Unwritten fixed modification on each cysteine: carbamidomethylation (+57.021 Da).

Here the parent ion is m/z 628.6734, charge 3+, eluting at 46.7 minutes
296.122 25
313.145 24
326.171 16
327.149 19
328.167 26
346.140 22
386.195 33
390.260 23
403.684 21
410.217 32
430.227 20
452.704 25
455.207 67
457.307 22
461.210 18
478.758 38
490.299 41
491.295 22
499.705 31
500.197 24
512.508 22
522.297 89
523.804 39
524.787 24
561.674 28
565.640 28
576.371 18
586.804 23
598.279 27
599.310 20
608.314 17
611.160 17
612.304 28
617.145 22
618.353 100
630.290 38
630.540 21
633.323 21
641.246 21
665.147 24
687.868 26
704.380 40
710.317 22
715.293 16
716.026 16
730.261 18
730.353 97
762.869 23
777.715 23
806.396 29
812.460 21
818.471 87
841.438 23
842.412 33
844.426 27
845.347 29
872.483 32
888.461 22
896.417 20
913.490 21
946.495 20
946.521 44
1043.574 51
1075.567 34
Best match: TATPVEEIPQSIQTLTR 90%
PTMs: none; Elemental formula: C81H138N22O29; Calculated monoisotopic mass: 1883.0000 Da; Mass error: -0.9 ppm; Share of listed intensity explained: 25%; Backbone bonds with an ion: 6 of 16; Protein match: Ferrichrome-iron receptor (CCNA_01856, A0A0H3C999); Position in protein: 92-108; Species: Caulobacter vibrioides
Peak annotations: y(5) 618.353; y(9)^2 522.297; y(7) 818.471; y(9) 1043.574; y(8) 946.521; y(4) 490.299; b(8) 841.438; internal-SIQT 430.227; b(6) 599.310; internal-PVE 326.171

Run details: Taxon: Caulobacter vibrioides NA1000. Conditions of this sample: strain: NA1000; medium: PYE. The sample was digested using trypsin. MS instrument: timsTOF Pro.